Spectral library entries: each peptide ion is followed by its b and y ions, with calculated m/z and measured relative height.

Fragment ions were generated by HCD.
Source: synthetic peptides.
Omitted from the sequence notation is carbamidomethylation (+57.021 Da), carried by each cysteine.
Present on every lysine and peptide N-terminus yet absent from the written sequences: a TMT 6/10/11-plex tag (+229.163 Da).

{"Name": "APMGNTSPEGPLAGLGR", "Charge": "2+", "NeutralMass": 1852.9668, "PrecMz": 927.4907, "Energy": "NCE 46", "peaks": [[175.119,32,"y1"],[232.140,15,"y2"],[301.207,100,"b1"],[345.224,7,"y3"],[398.260,12,"b2"],[402.246,17,"y4"],[473.283,18,"y5"],[529.301,13,"b3"],[586.322,12,"b4"],[683.420,12,"y7"],[700.365,18,"b5"],[740.441,53,"y8"],[801.413,9,"b6"],[888.445,15,"b7"],[966.537,25,"y10"],[1053.569,9,"y11"],[1154.616,5,"y12"],[1171.562,5,"b10"]]}

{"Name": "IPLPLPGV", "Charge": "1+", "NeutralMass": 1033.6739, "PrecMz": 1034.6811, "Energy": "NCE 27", "peaks": [[272.160,46,"y3"],[343.254,73,"b1"],[385.245,1,"y4"],[440.307,7,"b2"],[482.297,45,"y5"],[553.391,94,"b3"],[595.381,3,"y6"],[650.444,4,"b4"],[692.434,100,"y7"],[763.528,81,"b5"],[917.602,2,"b7"]]}

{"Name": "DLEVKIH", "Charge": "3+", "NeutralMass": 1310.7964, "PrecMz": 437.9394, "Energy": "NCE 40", "peaks": [[156.077,100,"y1"],[269.161,8,"y2"],[345.197,22,"b1"],[363.247,1,"y4^2+"],[458.281,16,"b2"],[522.329,76,"b5^2+"],[578.871,5,"b6^2+"],[587.324,35,"b3"],[626.419,2,"y3"],[686.392,8,"b4"]]}